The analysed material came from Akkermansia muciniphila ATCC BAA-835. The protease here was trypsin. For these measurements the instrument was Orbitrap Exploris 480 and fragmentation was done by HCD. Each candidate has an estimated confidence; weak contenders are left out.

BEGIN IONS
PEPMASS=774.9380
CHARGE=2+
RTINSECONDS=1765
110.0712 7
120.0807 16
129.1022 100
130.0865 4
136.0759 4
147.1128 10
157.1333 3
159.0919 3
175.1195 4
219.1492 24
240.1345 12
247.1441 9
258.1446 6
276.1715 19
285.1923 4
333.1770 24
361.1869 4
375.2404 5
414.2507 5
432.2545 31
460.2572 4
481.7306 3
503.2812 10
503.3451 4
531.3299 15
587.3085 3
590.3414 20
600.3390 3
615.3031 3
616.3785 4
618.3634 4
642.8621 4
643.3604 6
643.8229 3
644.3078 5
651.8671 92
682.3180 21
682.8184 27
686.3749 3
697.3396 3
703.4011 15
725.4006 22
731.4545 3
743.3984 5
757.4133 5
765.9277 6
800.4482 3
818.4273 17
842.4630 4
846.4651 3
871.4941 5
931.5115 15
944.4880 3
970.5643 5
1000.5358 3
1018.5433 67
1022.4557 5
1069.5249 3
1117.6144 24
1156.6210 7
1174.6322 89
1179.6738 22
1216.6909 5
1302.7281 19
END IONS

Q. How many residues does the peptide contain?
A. The peptide has 15 residues.

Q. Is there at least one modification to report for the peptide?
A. No, none.

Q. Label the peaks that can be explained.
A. 147.1128 [y1] | 333.1770 [y3] | 503.2812 [y5] | 703.4011 [y7] | 818.4273 [y8] | 931.5115 [y9] | 1018.5433 [y10] | 1174.6322 [y12] | 1302.7281 [y13] | 651.8671 [y13²⁺] | 725.4006 [y14²⁺] | 247.1441 [b2] | 375.2404 [b3] | 531.3299 [b5] | 618.3634 [b6] | 846.4651 [b8] | 1117.6144 [b11] | 1216.6909 [b12] | 129.1022 [y1-H2O] | 130.0865 [y1-NH3] | 258.1446 [y2-H2O] | 686.3749 [y7-NH3] | 1000.5358 [y10-H2O] | 1156.6210 [y12-H2O] | 642.8621 [y13-H2O²⁺] | 643.3604 [y13-NH3²⁺] | 414.2507 [b4-H2O] | 219.1492 [a2] | 765.9277 [precursor-H2O²⁺] | 276.1715 [int. FK] | 285.1923 [int. KGV] | 120.0807 [imm. F]

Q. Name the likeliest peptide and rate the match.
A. VFKGVSLDSLAVGEK (99%)

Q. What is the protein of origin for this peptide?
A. Cupin 2 conserved barrel domain protein (Amuc_0833, B2UQD1), residues 20 to 34.